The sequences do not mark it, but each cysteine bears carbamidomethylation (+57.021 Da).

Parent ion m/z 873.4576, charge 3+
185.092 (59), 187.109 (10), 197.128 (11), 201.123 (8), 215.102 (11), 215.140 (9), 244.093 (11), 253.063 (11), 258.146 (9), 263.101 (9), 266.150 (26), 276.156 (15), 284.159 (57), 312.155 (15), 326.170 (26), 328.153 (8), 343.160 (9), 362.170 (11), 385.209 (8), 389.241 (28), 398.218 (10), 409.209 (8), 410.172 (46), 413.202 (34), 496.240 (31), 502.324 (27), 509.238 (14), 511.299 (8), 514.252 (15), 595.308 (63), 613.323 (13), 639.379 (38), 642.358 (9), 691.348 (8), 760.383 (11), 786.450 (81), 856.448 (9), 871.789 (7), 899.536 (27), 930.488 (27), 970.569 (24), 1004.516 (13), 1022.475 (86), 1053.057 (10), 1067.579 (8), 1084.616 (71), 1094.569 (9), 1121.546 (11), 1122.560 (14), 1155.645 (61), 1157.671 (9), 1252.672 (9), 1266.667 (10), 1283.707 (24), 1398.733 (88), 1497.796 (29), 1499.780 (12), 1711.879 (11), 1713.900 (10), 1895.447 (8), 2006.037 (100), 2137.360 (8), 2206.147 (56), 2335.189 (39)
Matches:
1. SPVETVFFDVVDQANAIFHLLEK	confident
PTMs: none; Formula: C122H184N28O36; Monoisotopic mass: 2617.3428 Da; Error: +3.1 ppm; Cleavages seen: 20 of 22; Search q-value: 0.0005; From protein: Exocyst complex component Sec10-like alpha-helical bundle domain-containing protein (NEMVEDRAFT_v1g225654, A8DVC6); Protein positions: 40-62; Observed mass: 2617.351 Da; Order not fixed by the main ion series: S1-P2, E22-K23
Fragment matches:
185.092 59 b2
187.109 10 internal DV-CO
197.128 11 internal PV
201.123 8 internal TV
215.102 11 internal DV
215.140 9 ?
244.093 11 internal DQ
253.063 11 ?
258.146 9 y2-H2O
263.101 9 internal FD
266.150 26 b3-H2O
276.156 15 y2
284.159 57 b3
312.155 15 ?
326.170 26 internal PVE
328.153 8 ?
343.160 9 internal VDQ
362.170 11 internal FDV
385.209 8 y6-NH3++
389.241 28 y3
398.218 10 internal IFH
409.209 8 ?
410.172 46 internal FFD
413.202 34 b4
496.240 31 b5-H2O
502.324 27 y4
509.238 14 internal VFFD
511.299 8 internal IFHL
514.252 15 b5
595.308 63 b6-H2O
613.323 13 b6
639.379 38 y5
642.358 9 y11++
691.348 8 y12-NH3++
760.383 11 b7
786.450 81 y6
856.448 9 y15++
871.789 7 ?
899.536 27 y7
930.488 27 ?
970.569 24 y8
1004.516 13 ?
1022.475 86 b9
1053.057 10 y18++
1067.579 8 y9-NH3
1084.616 71 y9
1094.569 9 y19-H2O++
1121.546 11 b10
1122.560 14 ?
1155.645 61 y10
1157.671 9 ?
1252.672 9 ?
1266.667 10 y11-NH3
1283.707 24 y11
1398.733 88 y12
1497.796 29 y13
1499.780 12 ?
1711.879 11 y15
1713.900 10 ?
1895.447 8 ?
2006.037 100 y17
2137.360 8 ?
2206.147 56 y19
2335.189 39 y20

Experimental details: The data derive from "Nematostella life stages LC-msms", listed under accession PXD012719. Sample from Nematostella vectensis. Enzyme: trypsin. MS used: Q Exactive. Charge deconvolution was applied to those fragments whose charge was readable.